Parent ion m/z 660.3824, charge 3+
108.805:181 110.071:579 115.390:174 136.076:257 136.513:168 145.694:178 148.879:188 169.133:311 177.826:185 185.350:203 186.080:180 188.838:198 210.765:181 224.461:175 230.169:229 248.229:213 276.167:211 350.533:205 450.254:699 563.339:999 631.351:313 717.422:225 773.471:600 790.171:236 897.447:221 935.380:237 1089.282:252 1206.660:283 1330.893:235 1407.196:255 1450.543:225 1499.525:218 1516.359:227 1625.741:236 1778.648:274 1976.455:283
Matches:
#1 (+229.16)-GYIPIPVIHEQNITR | 85%
#2 something unlisted | 15%
PTMs: a TMT 6/10/11-plex tag on the N-terminus
Chemical formula: C88[13C]4H148N23[15N]O24
Error: +2.6 ppm
Explained intensity: 44%
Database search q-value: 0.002
Species: Oryctolagus cuniculus
Neutral mass: 1978.125 Da
Fragment ions: 276.167: y2 +TR | 631.351: y5 +QNI | 897.447: y7 +HE | 1206.660: y10 +PVI | 450.254: b2 +(+229.16)-GY | 563.339: b3 +I | 773.471: b5 +PI | 110.071: imm(H) | 136.076: imm(Y) | 230.169: whole tag

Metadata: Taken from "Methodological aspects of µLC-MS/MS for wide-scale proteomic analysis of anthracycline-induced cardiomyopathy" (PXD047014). Organism of origin: Oryctolagus cuniculus. The sample: strain: New Zealand White; material: left ventricular myocardium; tmt channels: daunorubicin-treated and saline control, 3 animals each. The sample was digested using trypsin. Tandem mass spectra were obtained on Q Exactive by means of HCD fragmentation.